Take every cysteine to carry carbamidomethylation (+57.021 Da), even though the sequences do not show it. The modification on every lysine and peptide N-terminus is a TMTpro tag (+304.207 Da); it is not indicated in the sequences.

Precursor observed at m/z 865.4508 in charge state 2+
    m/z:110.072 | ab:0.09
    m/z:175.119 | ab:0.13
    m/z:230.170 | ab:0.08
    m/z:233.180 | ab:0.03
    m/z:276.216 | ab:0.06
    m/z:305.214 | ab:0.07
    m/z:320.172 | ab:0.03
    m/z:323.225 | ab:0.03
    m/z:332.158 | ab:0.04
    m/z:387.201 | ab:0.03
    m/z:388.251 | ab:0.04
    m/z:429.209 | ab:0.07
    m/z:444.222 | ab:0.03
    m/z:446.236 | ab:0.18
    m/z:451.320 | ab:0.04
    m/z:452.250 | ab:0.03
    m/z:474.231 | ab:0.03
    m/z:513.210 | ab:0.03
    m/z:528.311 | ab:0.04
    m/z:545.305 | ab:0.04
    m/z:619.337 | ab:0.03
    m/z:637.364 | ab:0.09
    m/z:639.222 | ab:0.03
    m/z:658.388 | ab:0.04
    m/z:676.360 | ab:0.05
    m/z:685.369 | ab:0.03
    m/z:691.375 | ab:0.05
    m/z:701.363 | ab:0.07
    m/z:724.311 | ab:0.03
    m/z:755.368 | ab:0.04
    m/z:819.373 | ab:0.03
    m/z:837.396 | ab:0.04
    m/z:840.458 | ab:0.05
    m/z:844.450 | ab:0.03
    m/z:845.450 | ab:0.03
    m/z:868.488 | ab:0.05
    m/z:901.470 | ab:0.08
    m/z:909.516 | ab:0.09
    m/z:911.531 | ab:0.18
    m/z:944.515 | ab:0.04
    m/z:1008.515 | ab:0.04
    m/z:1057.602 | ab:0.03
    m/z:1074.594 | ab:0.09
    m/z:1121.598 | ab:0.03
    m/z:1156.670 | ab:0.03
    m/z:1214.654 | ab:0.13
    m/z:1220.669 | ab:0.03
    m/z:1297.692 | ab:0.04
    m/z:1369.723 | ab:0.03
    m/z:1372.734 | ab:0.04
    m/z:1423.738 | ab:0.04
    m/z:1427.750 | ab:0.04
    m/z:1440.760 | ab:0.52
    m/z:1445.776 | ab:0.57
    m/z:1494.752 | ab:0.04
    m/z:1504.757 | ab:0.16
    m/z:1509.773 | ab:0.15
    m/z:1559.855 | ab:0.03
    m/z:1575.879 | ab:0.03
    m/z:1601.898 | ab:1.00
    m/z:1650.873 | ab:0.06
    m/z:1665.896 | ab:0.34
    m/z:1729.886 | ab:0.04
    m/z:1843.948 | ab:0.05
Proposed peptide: M[Oxidation]GM[Oxidation]YPGVLVPSSR, 90%
Mods: oxidation on M1 and oxidation on M3
Calculated monoisotopic mass: 1728.8864 Da
Mass error: +0.4 ppm
Share of listed intensity explained: 21%
Bond coverage: 7 of 12
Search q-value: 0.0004
From protein: Arylsulfatase A (ARSA, P15289)
Residues: 85-97
Organism: Homo sapiens
Precursor neutral mass: 1728.887 Da
Assigned peaks:
* 175.119 = y1
* 446.236 = y4
* 545.305 = y5
* 658.388 = y6
* 911.531 = y9
* 1074.594 = y10
* 452.250 = b1
* 819.373 = b4
* 332.158 = y3-NH3
* 429.209 = y4-NH3
* 1214.654 = y12-CH4SO
* 755.368 = b4-CH4SO
* 1008.515 = b7-CH4SO
* 1121.598 = b8-CH4SO
* 1220.669 = b9-CH4SO
* 1729.886 = parent
* 305.214 = intact tag

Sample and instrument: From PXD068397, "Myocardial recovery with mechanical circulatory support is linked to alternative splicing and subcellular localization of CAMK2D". This one is from Homo sapiens. The sample was digested using trypsin. The instrument was Q Exactive HF-X. The software merged each recognised isotope cluster into one peak at charge 1.